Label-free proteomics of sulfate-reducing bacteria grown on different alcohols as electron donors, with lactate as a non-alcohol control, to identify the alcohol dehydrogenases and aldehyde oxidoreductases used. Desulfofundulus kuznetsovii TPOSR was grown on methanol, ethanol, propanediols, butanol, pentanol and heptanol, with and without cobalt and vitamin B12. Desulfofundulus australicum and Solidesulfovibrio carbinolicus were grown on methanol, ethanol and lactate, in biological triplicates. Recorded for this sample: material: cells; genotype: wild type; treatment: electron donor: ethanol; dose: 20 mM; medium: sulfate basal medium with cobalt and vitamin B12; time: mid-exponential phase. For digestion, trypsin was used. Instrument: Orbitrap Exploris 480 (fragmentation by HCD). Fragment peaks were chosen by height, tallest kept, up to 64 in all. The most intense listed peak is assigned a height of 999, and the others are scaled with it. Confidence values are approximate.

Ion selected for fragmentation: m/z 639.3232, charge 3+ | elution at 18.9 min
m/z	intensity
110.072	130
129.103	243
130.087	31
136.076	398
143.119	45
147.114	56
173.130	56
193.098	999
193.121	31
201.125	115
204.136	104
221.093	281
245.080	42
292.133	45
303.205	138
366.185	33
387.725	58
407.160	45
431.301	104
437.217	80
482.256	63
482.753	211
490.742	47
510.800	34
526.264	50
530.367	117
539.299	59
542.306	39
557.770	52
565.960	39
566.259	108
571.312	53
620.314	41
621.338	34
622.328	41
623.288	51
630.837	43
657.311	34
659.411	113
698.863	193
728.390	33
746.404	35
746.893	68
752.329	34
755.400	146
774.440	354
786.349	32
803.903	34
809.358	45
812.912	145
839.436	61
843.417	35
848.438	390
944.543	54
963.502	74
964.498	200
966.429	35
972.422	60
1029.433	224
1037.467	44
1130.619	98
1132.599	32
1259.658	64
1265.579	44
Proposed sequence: GYADIHEGEGIDEVKVGK (prob. 0.99)
Elemental formula: C83H130N22O30
Precursor error: +8.1 ppm
Matched intensity: 74%
Backbone bonds with an ion: 16 of 17
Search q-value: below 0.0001
Protein: Thioredoxin reductase (C3Y92_14245, A0A4P6HQA0)
Neutral mass: 1914.948 Da
Order not shown by the fragments: G8-E9
Interpreted peaks:
147.114  y(1)
204.136  y(2)
303.205  y(3)
431.301  y(4)
530.367  y(5)
659.411  y(6)
774.440  y(7)
387.725  y(7)^2
944.543  y(9)
1130.619  y(11)
1259.658  y(12)
698.863  y(13)^2
755.400  y(14)^2
812.912  y(15)^2
848.438  y(16)^2
565.960  y(16)^3
620.314  y(17)^3
221.093  b(2)
292.133  b(3)
407.160  b(4)
657.311  b(6)
786.349  b(7)
972.422  b(9)
1029.433  b(10)
129.103  y(1)-H2O
130.087  y(1)-NH3
746.404  y(14)-H2O^2
746.893  y(14)-NH3^2
803.903  y(15)-H2O^2
839.436  y(16)-H2O^2
193.098  a(2)
245.080  internal-DE
437.217  internal-ADIH
110.072  imm H
136.076  imm Y